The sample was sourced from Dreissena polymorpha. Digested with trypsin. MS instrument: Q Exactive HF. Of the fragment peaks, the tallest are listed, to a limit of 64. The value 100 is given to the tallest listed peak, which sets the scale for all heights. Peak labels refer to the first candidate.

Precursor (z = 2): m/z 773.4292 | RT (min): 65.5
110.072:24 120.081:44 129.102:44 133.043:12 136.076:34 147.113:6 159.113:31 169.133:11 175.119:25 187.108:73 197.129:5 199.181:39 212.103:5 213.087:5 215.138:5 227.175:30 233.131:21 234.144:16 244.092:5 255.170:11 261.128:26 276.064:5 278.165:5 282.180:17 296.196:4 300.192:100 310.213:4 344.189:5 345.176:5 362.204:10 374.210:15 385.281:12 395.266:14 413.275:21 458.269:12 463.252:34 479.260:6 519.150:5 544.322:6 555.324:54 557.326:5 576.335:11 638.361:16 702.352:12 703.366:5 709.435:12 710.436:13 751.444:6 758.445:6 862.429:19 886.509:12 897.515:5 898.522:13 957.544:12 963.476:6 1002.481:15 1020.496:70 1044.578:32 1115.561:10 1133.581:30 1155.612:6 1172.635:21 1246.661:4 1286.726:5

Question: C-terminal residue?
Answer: That is lysine (K).

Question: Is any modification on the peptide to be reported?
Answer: None.

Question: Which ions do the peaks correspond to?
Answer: 147.113 = y1 +K; 234.144 = y2 +S; 362.204 = y3 +Q; 463.252 = y4 +T; 576.335 = y5 +I; 862.429 = y8 +GND; 963.476 = y9 +T; 1020.496 = y10 +G; 1133.581 = y11 +L; 1246.661 = y12 +L; 187.108 = b2 +SV; 300.192 = b3 +L; 413.275 = b4 +L; 129.102 = y1-H2O; 344.189 = y3-H2O; 345.176 = y3-NH3; 1002.481 = y10-H2O; 1115.561 = y11-H2O; 282.180 = b3-H2O; 395.266 = b4-H2O; 159.113 = a2; 385.281 = a4; 197.129 = int IT-H2O; 199.181 = int LL-CO; 215.138 = int IT; 227.175 = int LL

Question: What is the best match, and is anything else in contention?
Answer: SVLLLGTGNDITQSK
Estimated confidence: 99%

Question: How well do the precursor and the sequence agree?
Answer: Error +1.8 ppm vs. calculated m/z 773.4278.

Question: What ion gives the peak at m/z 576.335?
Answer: The ion y5 gives the peak at m/z 576.335; it corresponds to the last 5 residues (ITQSK), charge 1+.

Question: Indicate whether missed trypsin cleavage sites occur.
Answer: The peptide contains none.